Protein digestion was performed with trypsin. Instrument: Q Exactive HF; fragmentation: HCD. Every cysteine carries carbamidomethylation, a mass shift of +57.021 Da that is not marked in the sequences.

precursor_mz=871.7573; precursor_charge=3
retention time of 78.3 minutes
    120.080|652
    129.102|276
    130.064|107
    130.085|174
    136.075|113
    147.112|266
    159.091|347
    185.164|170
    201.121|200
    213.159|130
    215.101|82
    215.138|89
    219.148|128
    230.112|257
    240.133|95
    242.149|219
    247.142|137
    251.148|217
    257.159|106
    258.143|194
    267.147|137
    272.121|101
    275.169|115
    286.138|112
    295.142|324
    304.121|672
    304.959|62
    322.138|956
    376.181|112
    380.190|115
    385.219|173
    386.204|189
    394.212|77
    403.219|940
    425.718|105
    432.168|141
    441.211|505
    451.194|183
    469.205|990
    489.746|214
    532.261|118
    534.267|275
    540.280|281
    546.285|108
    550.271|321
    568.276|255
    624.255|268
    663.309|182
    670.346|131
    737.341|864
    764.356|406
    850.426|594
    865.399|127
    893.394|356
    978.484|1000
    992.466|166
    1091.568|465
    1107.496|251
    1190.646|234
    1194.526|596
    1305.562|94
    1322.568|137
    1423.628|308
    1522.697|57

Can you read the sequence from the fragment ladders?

The 3+ precursor ion, m/z 871.7573, has neutral mass 2612.250 Da.

y-ion series, C-terminus onward, starting at 19.018 (water plus a proton):
y1 147.112: +128.094 = K
y2 275.169: +128.057 = Q
y4 534.267: +259.098 = a mass that would fit C(+57.02) + V, or M + Q
y5 663.309: +129.042 = E
y6 764.356: +101.047 = T
y7 893.394: +129.038 = E
y8 992.466: +99.072 = V
y9 1107.496: +115.030 = D
y10 1194.526: +87.030 = S
y12 1423.628: +229.102 = a mass that would fit Q + T
y13 1522.697: +99.069 = V
Step from the last y ion to MH+: 1090.56 = a stretch that the mass alone does not identify

The b ions, taken from the N-terminus, build up from a proton (1.007):
b2 251.148: +250.141 = a mass that would fit H + L/I
b3 380.190: +129.042 = E
b5 624.255: +244.065 = a mass that would fit D + E
b6 737.341: +113.086 = L/I
b7 850.426: +113.085 = L/I
b8 978.484: +128.058 = Q
b9 1091.568: +113.084 = L/I

Sequence with mass gaps: {250.141}E{244.065}LLQLV{229.102}SDVETE{259.098}QK. I and L are not distinguished.

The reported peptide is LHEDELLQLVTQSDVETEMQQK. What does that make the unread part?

- LH: calculated 250.143, observed 250.141
- DE: calculated 244.070, observed 244.065
- TQ: calculated 229.106, observed 229.102
- MQ: calculated 259.099, observed 259.098
Whole peptide: calculated 2612.264 Da, measured 2612.250.

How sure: 99%
Peak assignments: y1-H2O 129.102; y1-NH3 130.085; y1 147.112; LV-CO internal 185.164; VT internal 201.121; LV internal 213.159; DV internal 215.101; TQ internal 230.112; LQ internal 242.149; b2 251.148; y2-H2O 257.159; y2-NH3 258.143; y2 275.169; b3 380.190; y3-H2O 385.219; y3-NH3 386.204; b7++ 425.718; TQSD internal 432.168; b8++ 489.746; y4 534.267; b9++ 546.285; b5 624.255; y5 663.309; b6 737.341; y6 764.356; b7 850.426; y7 893.394; b8 978.484; y8 992.466; b9 1091.568; y9 1107.496; y10 1194.526; y11-NH3 1305.562; y12 1423.628; y13 1522.697